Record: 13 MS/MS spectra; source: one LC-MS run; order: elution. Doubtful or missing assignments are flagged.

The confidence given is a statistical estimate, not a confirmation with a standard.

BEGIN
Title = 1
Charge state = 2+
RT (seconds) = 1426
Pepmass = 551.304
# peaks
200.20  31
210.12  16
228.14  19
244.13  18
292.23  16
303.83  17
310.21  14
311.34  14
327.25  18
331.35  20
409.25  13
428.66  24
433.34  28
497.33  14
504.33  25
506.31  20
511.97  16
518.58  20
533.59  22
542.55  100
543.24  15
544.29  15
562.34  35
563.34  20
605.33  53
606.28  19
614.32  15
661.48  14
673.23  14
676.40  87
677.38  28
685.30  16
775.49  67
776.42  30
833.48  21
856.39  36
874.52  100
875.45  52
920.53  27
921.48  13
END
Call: QVVVATGSNAR, probability 0.99
Formula: C45H80N16O16 | Calculated monoisotopic mass: 1100.5938 Da | Residues whose order the peaks leave open: Q1-V2, G7-N9, A10-R11
Fragment matches: {"874.52": "y9", "542.55": "p-H2O²⁺", "676.40": "y7", "775.49": "y8", "605.33": "y6", "875.45": "y9 isotope", "856.39": "b9", "200.20": "a2", "776.42": "y8 isotope", "677.38": "y7 isotope", "504.33": "y5", "228.14": "b2", "606.28": "y6 isotope", "327.25": "b3", "210.12": "b2-H2O", "497.33": "b5", "310.21": "b3-NH3", "409.25": "b4-NH3"}

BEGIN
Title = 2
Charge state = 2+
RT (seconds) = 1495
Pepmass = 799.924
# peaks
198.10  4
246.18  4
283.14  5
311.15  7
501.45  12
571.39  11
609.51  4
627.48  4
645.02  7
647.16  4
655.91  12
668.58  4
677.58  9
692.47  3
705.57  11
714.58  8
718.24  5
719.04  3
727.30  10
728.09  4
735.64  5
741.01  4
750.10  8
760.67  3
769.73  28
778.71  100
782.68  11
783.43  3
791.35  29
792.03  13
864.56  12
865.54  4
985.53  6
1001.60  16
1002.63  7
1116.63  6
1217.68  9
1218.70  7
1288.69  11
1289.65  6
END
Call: (carb)-GPIATDHHRPVEVK, probability 0.85
Formula: C69H111N23O21 | Calculated monoisotopic mass: 1597.8325 Da | Residues whose order the peaks leave open: H8-R9, P10-E12, V13-K14
Fragment matches: {"1001.60": "y8", "501.45": "y8²⁺", "864.56": "y7", "1288.69": "y11", "571.39": "y5", "727.30": "y6 or b13²⁺", "1217.68": "y10", "677.58": "b12²⁺", "750.10": "y13²⁺", "311.15": "b3", "645.02": "y11²⁺", "1002.63": "y8 isotope", "1218.70": "y10 isotope", "1289.65": "y11 isotope", "1116.63": "y9", "283.14": "a3", "741.01": "y13-H2O²⁺", "246.18": "y2", "609.51": "y10²⁺", "865.54": "y7 isotope", "198.10": "b2", "692.47": "y12-H2O²⁺"}

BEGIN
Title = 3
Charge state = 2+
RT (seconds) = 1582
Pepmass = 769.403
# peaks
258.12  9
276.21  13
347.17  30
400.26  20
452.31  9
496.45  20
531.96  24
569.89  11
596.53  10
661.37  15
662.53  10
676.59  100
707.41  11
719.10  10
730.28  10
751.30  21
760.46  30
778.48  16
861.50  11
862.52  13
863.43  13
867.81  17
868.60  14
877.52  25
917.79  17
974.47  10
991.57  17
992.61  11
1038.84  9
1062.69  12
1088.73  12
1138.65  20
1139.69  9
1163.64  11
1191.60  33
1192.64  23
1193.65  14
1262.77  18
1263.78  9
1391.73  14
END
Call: AN(deam)GRPPIAVNAEAEK, probability 0.98
Formula: C65H108N20O23 | Calculated monoisotopic mass: 1536.7896 Da | Residues whose order the peaks leave open: A1-N2, G3-R4, P5-I7
Fragment matches: {"676.59": "y13²⁺", "1191.60": "b12", "347.17": "y3", "877.52": "b9", "531.96": "b11²⁺", "1192.64": "b12 isotope", "1138.65": "y11", "496.45": "b10²⁺", "400.26": "b4", "1262.77": "b13", "991.57": "b10", "778.48": "b8", "661.37": "y6", "1391.73": "b14", "276.21": "y2", "1062.69": "b11", "707.41": "b7", "569.89": "y11²⁺", "992.61": "b10 isotope", "1163.64": "a12", "974.47": "b10-NH3", "596.53": "b12²⁺", "1139.69": "y11 isotope", "258.12": "y2-H2O", "1263.78": "b13 isotope"}

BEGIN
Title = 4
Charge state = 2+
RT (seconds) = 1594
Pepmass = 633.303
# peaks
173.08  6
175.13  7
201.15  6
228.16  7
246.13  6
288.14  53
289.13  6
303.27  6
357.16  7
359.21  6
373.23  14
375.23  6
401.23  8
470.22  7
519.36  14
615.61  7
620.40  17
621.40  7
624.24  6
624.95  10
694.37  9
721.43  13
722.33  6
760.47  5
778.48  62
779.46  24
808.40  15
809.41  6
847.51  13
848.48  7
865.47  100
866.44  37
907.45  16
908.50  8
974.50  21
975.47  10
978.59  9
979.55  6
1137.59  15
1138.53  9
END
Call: N(deam)GDLSDLDFLR, probability 0.95
Formula: C54H84N14O21 | Calculated monoisotopic mass: 1264.5935 Da | Residues whose order the peaks leave open: N1-G2, D6-L10
Fragment matches: {"865.47": "y7", "778.48": "y6", "288.14": "b3", "866.44": "y7 isotope", "779.46": "y6 isotope", "373.23": "a4", "847.51": "y7-H2O", "978.59": "y8", "401.23": "b4", "175.13": "y1", "470.22": "b5-H2O", "173.08": "b2", "979.55": "y8 isotope", "760.47": "y6-H2O"}

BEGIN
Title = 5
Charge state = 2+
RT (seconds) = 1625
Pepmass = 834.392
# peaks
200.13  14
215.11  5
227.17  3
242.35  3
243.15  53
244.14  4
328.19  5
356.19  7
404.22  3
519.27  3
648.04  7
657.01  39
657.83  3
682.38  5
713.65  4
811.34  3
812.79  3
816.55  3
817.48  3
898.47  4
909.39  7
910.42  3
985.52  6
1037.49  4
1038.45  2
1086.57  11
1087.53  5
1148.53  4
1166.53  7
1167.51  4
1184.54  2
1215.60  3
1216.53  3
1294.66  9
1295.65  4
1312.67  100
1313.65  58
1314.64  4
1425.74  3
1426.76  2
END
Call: (carb)-AQIPETSSEYDKEK, probability 0.85
Formula: C70H110N18O29 | Calculated monoisotopic mass: 1666.7686 Da | Residues whose order the peaks leave open: A1-Q2, K12-K14
Fragment matches: {"1312.67": "y11", "1313.65": "y11 isotope", "243.15": "b2", "657.01": "y11²⁺", "1086.57": "y9", "1294.66": "y11-H2O", "356.19": "b3", "985.52": "y8", "328.19": "a3", "682.38": "y5", "1087.53": "y9 isotope", "215.11": "a2", "898.47": "y7", "1425.74": "y12", "519.27": "y4", "1215.60": "y10", "404.22": "y3", "811.34": "y6", "1426.76": "y12 isotope"}

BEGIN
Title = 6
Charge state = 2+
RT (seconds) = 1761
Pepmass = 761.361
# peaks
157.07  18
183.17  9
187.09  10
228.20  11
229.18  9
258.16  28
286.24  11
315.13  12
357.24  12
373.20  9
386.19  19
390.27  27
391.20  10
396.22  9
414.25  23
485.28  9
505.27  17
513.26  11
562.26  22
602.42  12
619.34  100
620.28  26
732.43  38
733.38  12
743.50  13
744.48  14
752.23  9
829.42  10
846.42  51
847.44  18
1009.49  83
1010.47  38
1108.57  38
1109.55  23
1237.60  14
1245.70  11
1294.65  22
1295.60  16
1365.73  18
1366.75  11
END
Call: GVAGEVYNIGGN(deam)NEK, probability 0.85; else GVAGEVYNIGGNN(deam)EK, probability 0.15
Too few site-determining ions to place the modification firmly.
Formula: C64H100N18O25 | Calculated monoisotopic mass: 1520.7107 Da | Residues whose order the peaks leave open: G1-V2, N13-K15
Fragment matches (best match): {"619.34": "y6", "1009.49": "y9", "846.42": "y8", "1010.47": "y9 isotope", "732.43": "y7", "1108.57": "y10", "258.16": "y2-H2O", "390.27": "y3", "620.28": "y6 isotope", "414.25": "b5", "1109.55": "y10 isotope", "562.26": "y5", "1294.65": "y12", "386.19": "a5", "1365.73": "y13", "847.44": "y8 isotope", "157.07": "b2", "505.27": "y4", "1295.60": "y12 isotope", "1237.60": "y11", "733.38": "y7 isotope", "228.20": "b3", "513.26": "b6", "1366.75": "y13 isotope", "829.42": "y8-NH3", "391.20": "y3 isotope", "396.22": "b5-H2O", "485.28": "a6", "752.23": "p-H2O²⁺", "373.20": "y3-NH3"}

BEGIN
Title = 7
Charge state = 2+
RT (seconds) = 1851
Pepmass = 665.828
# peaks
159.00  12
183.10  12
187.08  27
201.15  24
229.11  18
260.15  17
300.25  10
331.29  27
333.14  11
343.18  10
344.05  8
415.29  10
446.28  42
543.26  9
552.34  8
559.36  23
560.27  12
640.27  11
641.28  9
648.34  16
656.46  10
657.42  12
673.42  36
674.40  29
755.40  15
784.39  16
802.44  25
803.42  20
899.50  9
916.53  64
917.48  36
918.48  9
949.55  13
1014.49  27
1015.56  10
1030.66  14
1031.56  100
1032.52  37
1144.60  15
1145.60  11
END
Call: ADLN(deam)NENLDALK, probability 0.85; else ADLNN(deam)ENLDALK, probability 0.10
Too few site-determining ions to place the modification firmly.
Formula: C55H91N15O23 | Calculated monoisotopic mass: 1329.6412 Da | Residues whose order the peaks leave open: A1-D2, L11-K12
Fragment matches (best match): {"1031.56": "y9", "916.53": "y8", "446.28": "y4", "1032.52": "y9 isotope", "673.42": "y6", "917.48": "y8 isotope", "187.08": "b2", "331.29": "y3", "1014.49": "y9-NH3", "802.44": "y7", "559.36": "y5", "260.15": "y2", "755.40": "b7-NH3", "1144.60": "y10", "159.00": "a2", "640.27": "b6-H2O", "1145.60": "y10 isotope", "300.25": "b3", "1015.56": "y9-NH3 isotope", "415.29": "b4", "899.50": "y8-NH3"}

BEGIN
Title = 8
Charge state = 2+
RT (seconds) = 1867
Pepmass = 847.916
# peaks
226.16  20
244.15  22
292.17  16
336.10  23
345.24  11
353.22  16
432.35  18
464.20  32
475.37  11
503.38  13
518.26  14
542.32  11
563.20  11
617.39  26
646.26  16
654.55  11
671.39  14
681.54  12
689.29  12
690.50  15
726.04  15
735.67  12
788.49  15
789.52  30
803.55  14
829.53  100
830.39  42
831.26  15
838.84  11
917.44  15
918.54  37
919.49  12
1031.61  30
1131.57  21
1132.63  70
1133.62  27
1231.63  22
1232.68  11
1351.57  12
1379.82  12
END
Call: DGYQVTIEGN(deam)NASVVK, probability 0.80; else DGYQVTIEGNN(deam)ASVVK, probability 0.15
Too few site-determining ions to place the modification firmly.
Fragment matches (best match): {"1132.63": "y11", "918.54": "y9", "464.20": "b4", "1031.61": "y10", "789.52": "y8", "1133.62": "y11 isotope", "617.39": "y6", "336.10": "b3", "1231.63": "y12", "432.35": "y4", "646.26": "b6-H2O", "671.39": "y13-H2O²⁺", "503.38": "y5", "919.49": "y9 isotope", "838.84": "p-H2O²⁺", "563.20": "b5", "1232.68": "y12 isotope", "345.24": "y3"}

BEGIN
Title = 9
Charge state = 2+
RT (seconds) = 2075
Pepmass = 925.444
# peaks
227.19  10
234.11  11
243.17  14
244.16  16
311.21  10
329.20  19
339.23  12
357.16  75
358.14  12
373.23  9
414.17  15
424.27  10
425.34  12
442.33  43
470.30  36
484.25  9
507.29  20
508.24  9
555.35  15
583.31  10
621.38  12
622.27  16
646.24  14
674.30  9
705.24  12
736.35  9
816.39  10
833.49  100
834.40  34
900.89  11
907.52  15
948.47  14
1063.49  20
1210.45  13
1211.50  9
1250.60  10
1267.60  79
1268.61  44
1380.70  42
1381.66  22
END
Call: LGGEIIGFDDPNN(deam)SSVSK, probability 0.65; else LGGEIIGFDDPN(deam)NSSVSK, probability 0.30
Too few site-determining ions to place the modification firmly.
Fragment matches (best match): {"833.49": "y8", "1267.60": "y12", "357.16": "b4", "1268.61": "y12 isotope", "442.33": "a5", "1380.70": "y13", "470.30": "b5", "834.40": "y8 isotope", "1381.66": "y13 isotope", "507.29": "y5", "1063.49": "y10", "329.20": "a4", "622.27": "y6", "555.35": "a6", "948.47": "y9", "1210.45": "y11", "358.14": "b4 isotope", "339.23": "b4-H2O", "234.11": "y2", "583.31": "b6", "816.39": "y8-NH3", "1250.60": "y12-NH3", "508.24": "y5 isotope", "1211.50": "y11 isotope", "736.35": "y7"}

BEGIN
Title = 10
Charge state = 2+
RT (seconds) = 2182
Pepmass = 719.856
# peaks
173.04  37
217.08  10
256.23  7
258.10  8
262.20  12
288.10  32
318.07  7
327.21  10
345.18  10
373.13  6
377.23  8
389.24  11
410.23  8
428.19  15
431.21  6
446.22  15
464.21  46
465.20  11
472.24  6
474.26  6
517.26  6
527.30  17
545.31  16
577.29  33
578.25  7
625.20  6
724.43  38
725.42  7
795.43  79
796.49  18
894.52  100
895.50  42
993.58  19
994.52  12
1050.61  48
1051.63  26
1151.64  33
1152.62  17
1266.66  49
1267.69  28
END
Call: TADTGVTAFLN(deam)EAK, probability 0.75
Fragment matches: {"894.52": "y8", "1266.66": "y12", "1050.61": "y10", "895.50": "y8 isotope", "173.04": "b2", "1151.64": "y11", "288.10": "b3", "1267.69": "y12 isotope", "1051.63": "y10 isotope", "993.58": "y9", "527.30": "b6-H2O", "1152.62": "y11 isotope", "545.31": "b6", "446.22": "b5", "428.19": "b5-H2O", "994.52": "y9 isotope", "389.24": "b4", "517.26": "a6"}

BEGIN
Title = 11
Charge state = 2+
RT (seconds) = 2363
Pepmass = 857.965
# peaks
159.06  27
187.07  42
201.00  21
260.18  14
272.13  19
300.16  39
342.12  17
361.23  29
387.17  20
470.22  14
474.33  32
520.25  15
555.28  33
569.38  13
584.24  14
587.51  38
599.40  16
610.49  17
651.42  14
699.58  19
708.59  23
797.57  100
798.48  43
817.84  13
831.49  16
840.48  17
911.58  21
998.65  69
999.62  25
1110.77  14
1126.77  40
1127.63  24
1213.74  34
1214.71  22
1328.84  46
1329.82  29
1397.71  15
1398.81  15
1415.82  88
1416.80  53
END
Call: DALSN(deam)SQSNPLLLTLK, probability 0.60; else DALSNSQ(deam)SNPLLLTLK, probability 0.35
Too few site-determining ions to place the modification firmly.
Fragment matches (best match): {"797.57": "y7", "1415.82": "y13", "998.65": "y9", "1416.80": "y13 isotope", "1328.84": "y12", "798.48": "y7 isotope", "187.07": "b2", "1126.77": "y10", "300.16": "b3", "587.51": "y5", "1213.74": "y11", "474.33": "y4", "361.23": "y3", "1329.82": "y12 isotope", "159.06": "a2", "999.62": "y9 isotope", "1127.63": "y10 isotope", "708.59": "y13²⁺", "1214.71": "y11 isotope", "911.58": "y8", "387.17": "b4", "699.58": "y13-H2O²⁺", "272.13": "a3", "1397.71": "y13-H2O", "260.18": "y2", "569.38": "y5-H2O"}

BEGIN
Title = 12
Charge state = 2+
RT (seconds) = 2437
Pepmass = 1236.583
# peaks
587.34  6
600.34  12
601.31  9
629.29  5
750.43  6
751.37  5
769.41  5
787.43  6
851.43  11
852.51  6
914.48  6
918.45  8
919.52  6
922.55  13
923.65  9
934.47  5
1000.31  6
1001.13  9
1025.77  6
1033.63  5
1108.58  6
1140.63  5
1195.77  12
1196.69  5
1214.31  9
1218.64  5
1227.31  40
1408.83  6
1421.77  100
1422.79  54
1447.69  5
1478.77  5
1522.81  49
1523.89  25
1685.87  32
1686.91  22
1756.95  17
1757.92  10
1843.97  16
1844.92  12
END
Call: DVREVMGVM(ox)ELGDAAIATSGDYR as its M+1 isotope, probability 0.25; else GLVDDESAYTPESWAIYAEVVR as its M+2 isotope, probability 0.25
More than one sequence is compatible with the scan.
Fragment matches (best match): {"1227.31": "p-H2O²⁺", "1685.87": "b16-NH3", "1686.91": "b16-NH3 isotope", "1756.95": "b17-NH3", "1757.92": "b17-NH3 isotope", "1001.13": "b20-H2O²⁺", "787.43": "b7", "1033.63": "b9", "1447.69": "b13"}

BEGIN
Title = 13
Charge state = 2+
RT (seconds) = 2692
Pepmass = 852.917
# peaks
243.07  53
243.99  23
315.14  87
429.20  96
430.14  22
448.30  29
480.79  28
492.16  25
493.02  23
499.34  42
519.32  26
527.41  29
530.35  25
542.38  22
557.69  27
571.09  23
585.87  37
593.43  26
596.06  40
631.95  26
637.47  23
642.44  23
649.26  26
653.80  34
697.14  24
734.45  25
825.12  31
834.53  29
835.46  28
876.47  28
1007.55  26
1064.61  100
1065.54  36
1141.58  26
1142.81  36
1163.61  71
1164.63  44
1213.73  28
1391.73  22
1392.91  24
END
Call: (carb)-AAGADIVGMDELAAMVK, probability 0.80
Fragment matches: {"1064.61": "y10", "429.20": "b5", "1163.61": "y11", "243.07": "b3", "1164.63": "y11 isotope", "1065.54": "y10 isotope", "448.30": "y4", "876.47": "y8", "519.32": "y5", "1007.55": "y9", "1391.73": "y13", "430.14": "b5 isotope", "542.38": "b6"}

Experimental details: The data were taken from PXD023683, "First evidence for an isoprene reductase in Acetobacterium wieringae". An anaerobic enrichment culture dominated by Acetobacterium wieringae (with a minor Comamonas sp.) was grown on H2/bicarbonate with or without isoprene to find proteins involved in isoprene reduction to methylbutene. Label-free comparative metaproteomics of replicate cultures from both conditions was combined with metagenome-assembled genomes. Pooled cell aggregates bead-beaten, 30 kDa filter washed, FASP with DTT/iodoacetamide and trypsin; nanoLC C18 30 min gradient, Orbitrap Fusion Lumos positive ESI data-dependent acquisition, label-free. Experimental condition: organism: enrichment culture (Acetobacterium wieringae and Comamonas sp.); material: cells; medium: H2/bicarbonate minimal medium; treatment: no isoprene; time: 10 days. The digestion used trypsin. MS/MS on Orbitrap Fusion Lumos, fragmentation by HCD. Expect fragment mass errors of up to 0.5 m/z.